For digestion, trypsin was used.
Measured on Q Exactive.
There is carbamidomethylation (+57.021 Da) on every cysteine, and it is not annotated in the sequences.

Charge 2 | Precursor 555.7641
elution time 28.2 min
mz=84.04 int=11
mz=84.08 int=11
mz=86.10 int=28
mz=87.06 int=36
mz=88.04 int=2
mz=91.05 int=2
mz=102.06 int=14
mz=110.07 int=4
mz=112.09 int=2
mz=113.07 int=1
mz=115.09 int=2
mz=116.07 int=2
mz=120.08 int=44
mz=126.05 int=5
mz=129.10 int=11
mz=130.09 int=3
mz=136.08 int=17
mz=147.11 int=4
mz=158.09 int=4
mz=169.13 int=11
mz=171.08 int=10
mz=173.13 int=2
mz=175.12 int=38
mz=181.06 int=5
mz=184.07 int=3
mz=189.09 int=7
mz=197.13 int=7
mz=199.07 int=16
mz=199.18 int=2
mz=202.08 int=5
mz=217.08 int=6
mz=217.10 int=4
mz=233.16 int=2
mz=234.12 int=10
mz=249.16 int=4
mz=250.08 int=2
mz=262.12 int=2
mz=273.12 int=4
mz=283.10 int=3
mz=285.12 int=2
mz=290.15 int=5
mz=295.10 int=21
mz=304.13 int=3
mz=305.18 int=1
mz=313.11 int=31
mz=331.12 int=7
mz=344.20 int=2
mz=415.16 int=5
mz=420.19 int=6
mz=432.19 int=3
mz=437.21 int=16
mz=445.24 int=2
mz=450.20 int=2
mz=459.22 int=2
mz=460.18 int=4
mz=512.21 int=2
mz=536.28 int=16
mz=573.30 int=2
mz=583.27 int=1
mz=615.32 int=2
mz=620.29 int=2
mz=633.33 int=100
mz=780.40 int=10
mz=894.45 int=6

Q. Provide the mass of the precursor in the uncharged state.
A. Result 1109.514 Da; calc: (m/z − 1.00728) × 2.

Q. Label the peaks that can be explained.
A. {"y1+ +R": 175.12, "y2+ +D": 290.15, "y3+ +F": 437.21, "y4+ +V": 536.28, "y5+ +P": 633.33, "y6+ +F": 780.40, "y7+ +N": 894.45, "b2+ +ES": 217.08, "b3+ +N": 331.12, "y1-NH3+": 158.09, "y2-NH3+": 273.12, "y3-NH3+": 420.19, "y5-H2O+": 615.32, "b2-H2O+": 199.07, "b3-H2O+": 313.11, "b4-H2O+": 460.18, "a1+": 102.06, "a2+": 189.09, "internal-PV-CO": 169.13, "internal-SN-H2O": 184.07, "internal-PV": 197.13, "internal-SN": 202.08, "internal-NF-CO": 234.12, "internal-NF": 262.12, "internal-FPV": 344.20, "internal-PVFD": 459.22, "imm(E-H2O)": 84.04, "imm(N)": 87.06, "imm(D)": 88.04, "imm(R-NH3)": 112.09, "imm(F)": 120.08}

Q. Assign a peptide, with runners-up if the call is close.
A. ESNFPVFDR - 0.99

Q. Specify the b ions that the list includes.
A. b2 and b3.